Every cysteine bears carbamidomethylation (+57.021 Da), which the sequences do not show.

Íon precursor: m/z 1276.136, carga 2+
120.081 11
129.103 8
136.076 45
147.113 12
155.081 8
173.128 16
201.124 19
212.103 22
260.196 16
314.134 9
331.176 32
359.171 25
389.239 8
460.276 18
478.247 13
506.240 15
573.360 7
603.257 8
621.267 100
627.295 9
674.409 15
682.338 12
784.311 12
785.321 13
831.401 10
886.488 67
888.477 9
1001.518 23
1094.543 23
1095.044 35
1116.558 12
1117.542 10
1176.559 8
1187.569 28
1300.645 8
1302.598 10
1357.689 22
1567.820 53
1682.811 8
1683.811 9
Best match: SLYPGGFFDPLGLADDPDTLAELK
Probability correct: 99%
Alternatives: nothing close
Molecular formula: C118H175N25O38 | Backbone bonds with an ion: 13 of 23 | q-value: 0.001 | Source protein: Chlorophyll a-b binding protein, chloroplastic (D9Q98_002614, A0A9D4YZI8) | Taxon: Chlorella vulgaris | Observed mass: 2550.257 Da | Cleavage: one end was not made by the enzyme | Residues whose order the peaks leave open: S1-L2, P4-D9, P10-L11, G12-L13, A14-D15, P17-D18
What each peak is: 120.081 = F immonium, 129.103 = y1-H2O, 136.076 = Y immonium, 147.113 = y1, 155.081 = PG internal, 173.128 = a2, 201.124 = b2, 212.103 = PGG internal, 260.196 = y2, 314.134 = PDT internal, 359.171 = PGGF internal, 389.239 = y3, 460.276 = y4, 506.240 = PGGFF internal, 573.360 = y5, 621.267 = PGGFFD internal, 627.295 = PDTLAE internal, 674.409 = y6, 886.488 = y8, 1001.518 = y9, 1094.543 = y21++, 1095.044 = y21++ iso1, 1176.559 = b11-H2O, 1187.569 = y11, 1357.689 = y13, 1567.820 = y15

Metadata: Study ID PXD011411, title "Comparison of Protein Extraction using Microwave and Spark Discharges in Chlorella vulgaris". The material is from Chlorella vulgaris. The study compares protein extraction from the green alga Chlorella vulgaris by classical microwave treatment and by a self-developed spark discharge (plasma), and looks at protein modifications to judge which method is gentler. Proteins were recovered from the supernatant and the pellet, processed either directly after treatment or after 2 h incubation on ice. Conditions of this sample: material: whole cells; treatment: spark discharge; extract: pellet; time: directly processed. Enzyme: trypsin. Instrument: Q Exactive, HCD.